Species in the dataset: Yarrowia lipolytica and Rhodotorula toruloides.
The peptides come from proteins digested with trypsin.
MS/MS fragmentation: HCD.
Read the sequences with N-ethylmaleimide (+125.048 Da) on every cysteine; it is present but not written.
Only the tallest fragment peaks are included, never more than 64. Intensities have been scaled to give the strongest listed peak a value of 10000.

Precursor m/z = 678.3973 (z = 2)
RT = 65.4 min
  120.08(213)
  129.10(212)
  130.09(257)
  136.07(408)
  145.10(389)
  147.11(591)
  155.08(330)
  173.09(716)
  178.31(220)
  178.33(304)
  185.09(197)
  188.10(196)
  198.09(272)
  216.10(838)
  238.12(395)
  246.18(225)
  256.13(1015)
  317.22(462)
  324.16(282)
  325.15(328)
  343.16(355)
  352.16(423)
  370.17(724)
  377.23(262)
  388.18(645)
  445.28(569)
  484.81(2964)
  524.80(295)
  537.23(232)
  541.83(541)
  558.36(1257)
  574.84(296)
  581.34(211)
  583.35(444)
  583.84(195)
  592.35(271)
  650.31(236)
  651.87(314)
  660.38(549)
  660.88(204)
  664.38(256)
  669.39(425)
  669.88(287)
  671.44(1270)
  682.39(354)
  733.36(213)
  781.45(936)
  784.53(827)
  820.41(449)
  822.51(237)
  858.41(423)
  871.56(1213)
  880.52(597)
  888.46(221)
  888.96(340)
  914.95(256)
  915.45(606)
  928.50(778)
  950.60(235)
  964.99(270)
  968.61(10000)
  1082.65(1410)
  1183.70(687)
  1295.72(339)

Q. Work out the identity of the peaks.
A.
- y1 +K, 147.11
- y2 +V, 246.18
- y3 +A, 317.22
- y4 +Q, 445.28
- y5 +L, 558.36
- y6 +I, 671.44
- y7 +L, 784.53
- y8 +S, 871.56
- y9 +P, 968.61
- y9++, 484.81
- y10 +N, 1082.65
- y10++, 541.83
- y11 +T, 1183.70
- y11++, 592.35
- b2 +AT, 173.09
- b4 +TN, 388.18
- y1-H2O, 129.10
- y1-NH3, 130.09
- y9-H2O, 950.60
- y11-H2O++, 583.35
- y11-NH3++, 583.84
- b2-H2O, 155.08
- b3-H2O, 256.13
- b4-H2O, 370.17
- a2, 145.10
- precursor-H2O++, 669.39
- precursor-NH3++, 669.88
- int(PS), 185.09
- int(TN-CO), 188.10
- int(TN-H2O), 198.09
- int(TN), 216.10

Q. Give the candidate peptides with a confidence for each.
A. ATTNPSLILQAVK, secure